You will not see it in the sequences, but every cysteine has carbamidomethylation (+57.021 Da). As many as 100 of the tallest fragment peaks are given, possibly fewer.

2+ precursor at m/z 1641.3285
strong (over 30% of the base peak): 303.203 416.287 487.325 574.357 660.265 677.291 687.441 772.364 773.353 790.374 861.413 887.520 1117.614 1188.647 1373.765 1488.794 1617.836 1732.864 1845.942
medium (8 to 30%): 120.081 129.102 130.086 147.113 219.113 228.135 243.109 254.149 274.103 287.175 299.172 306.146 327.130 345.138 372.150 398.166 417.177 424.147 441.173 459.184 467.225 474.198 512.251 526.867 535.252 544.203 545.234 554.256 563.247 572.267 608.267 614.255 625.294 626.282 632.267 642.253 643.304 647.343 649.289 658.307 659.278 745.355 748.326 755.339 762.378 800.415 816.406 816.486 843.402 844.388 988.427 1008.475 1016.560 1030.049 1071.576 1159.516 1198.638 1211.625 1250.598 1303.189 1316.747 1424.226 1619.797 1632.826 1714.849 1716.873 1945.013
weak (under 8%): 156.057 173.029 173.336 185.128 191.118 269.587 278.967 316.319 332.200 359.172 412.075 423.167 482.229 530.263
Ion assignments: immonium F at 120.081, y1-H2O at 129.102, y1-NH3 at 130.086, y1 at 147.113, int(IA) at 185.128, a2 at 191.118, b2 at 219.113, int(NI) at 228.135, int(GAN) at 243.109, int(SEG) at 274.103, int(ANI) at 299.172, y3 at 303.203, b3 at 306.146, int(IAF) at 332.200, int(EGAN) at 372.150, y4 at 416.287, b4-H2O at 417.177, b5-H2O at 474.198, y5 at 487.325, a6 at 535.252, b6-H2O at 545.234, b6 at 563.247, y6 at 574.357, b7-H2O at 659.278, b7-NH3 at 660.265, b7 at 677.291, y7 at 687.441, a8 at 762.378, b8-H2O at 772.364, b8-NH3 at 773.353, b8 at 790.374, y16-H2O^2+ at 800.415, y8 at 816.486, b9-H2O at 843.402, b9-NH3 at 844.388, b9 at 861.413, y9 at 887.520, b10 at 1008.475, y10 at 1016.560, y11 at 1117.614, y12 at 1188.647, y25^2+ at 1303.189, y13 at 1316.747, y14 at 1373.765, y28^2+ at 1424.226, y15 at 1488.794, y16 at 1617.836, precursor-NH3^2+ at 1632.826, y17-H2O at 1714.849, y17 at 1732.864, y18 at 1845.942, y19 at 1945.013
Likeliest peptide: FASEGANIAFTDLVIDEN[Deamidated]GKATEAEISALGVK
Estimated confidence: 99%
Formula: C144H229N35O52; Calculated monoisotopic mass: 3280.6351 Da; Matched intensity: 72%; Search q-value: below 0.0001; From protein: 3-oxoacyl-[acyl-carrier-protein] reductase (fabG, A0A2M8M3H7); Protein positions: 26-57; Neutral mass: 3280.642 Da

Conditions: Organism of origin: Prevotella intermedia ATCC 25611 = DSM 20706. Recorded for this sample: strain: ATCC 25611; medium: brain-heart infusion and tryptic soy broth with hemin, vitamin K and cysteine; time: 24 h growth. The digest was prepared with trypsin. Instrument used: Orbitrap Fusion Lumos.